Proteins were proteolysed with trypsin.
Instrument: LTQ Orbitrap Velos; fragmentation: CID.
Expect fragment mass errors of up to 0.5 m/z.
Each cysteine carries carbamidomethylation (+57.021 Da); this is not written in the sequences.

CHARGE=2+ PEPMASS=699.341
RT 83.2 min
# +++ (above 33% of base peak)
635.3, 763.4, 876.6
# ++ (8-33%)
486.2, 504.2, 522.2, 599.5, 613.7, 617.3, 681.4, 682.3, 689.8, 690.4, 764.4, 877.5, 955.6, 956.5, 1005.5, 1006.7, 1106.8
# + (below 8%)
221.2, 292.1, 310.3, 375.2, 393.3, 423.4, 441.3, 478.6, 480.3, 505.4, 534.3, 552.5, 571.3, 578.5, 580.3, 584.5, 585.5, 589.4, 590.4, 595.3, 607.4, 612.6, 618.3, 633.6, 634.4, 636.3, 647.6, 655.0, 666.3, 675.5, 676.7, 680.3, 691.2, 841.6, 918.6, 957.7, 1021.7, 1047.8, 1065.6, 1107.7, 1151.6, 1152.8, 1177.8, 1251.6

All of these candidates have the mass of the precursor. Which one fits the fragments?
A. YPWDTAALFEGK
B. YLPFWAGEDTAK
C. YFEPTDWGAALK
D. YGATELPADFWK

D, YGATELPADFWK.

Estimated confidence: confident
Ions assigned:
- b2, 221.2
- b3, 292.1
- b4-H2O, 375.2
- b4, 393.3
- y3, 480.3
- b5-H2O, 504.2
- b5-H2O iso1, 505.4
- b5, 522.2
- y10++, 589.4
- y4, 595.3
- a6, 607.4
- b6-H2O, 617.3
- b6-H2O iso1, 618.3
- b6, 635.3
- b6 iso1, 636.3
- y5, 666.3
- precursor-H2O++, 690.4
- y6, 763.4
- y6 iso1, 764.4
- y7, 876.6
- y7 iso1, 877.5
- y8, 1005.5
- y8 iso1, 1006.7
- b10, 1065.6
- b11, 1251.6